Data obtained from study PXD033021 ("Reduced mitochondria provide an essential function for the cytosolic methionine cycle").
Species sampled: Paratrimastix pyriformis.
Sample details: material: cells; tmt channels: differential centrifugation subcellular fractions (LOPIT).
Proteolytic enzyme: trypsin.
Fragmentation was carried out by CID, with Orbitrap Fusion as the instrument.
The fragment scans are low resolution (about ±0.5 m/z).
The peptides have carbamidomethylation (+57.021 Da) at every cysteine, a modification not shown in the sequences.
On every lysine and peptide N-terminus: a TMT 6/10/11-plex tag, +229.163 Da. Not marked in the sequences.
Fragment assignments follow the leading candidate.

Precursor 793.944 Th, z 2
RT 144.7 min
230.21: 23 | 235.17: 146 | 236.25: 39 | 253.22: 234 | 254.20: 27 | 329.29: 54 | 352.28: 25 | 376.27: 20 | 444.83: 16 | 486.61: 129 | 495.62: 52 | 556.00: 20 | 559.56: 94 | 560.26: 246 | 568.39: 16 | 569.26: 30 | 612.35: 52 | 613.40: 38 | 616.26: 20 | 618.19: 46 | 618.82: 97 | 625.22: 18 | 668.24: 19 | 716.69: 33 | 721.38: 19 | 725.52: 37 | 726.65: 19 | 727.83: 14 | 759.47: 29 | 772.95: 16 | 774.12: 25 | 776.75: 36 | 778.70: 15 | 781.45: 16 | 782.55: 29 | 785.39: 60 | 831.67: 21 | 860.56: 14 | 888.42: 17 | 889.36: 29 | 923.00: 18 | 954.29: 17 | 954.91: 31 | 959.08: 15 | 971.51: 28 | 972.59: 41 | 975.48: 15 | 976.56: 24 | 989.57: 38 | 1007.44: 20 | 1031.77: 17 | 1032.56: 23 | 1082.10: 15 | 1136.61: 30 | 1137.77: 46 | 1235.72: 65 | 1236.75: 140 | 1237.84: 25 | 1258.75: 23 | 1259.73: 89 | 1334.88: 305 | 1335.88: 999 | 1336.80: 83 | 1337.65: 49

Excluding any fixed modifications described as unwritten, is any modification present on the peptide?
No, none.

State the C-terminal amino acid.
The residue is histidine (H).

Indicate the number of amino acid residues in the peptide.
Peptide length = 12 residues.

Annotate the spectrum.
y2 +PH 253.22, y3 +V 352.28, y11 1258.75, b1 +V 329.29, b4 +PAD 612.35, b5 +L 725.52, b7 +YT 989.57, b8 +F 1136.61, b9 +V 1235.72, b10 +V 1334.88, y2-H2O 235.17, b7-H2O 971.51, b7-NH3 972.59, b5 13C 726.65

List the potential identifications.
VPADLYTFVVPH [confident, 99%]

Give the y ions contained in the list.
y2, y3 and y11.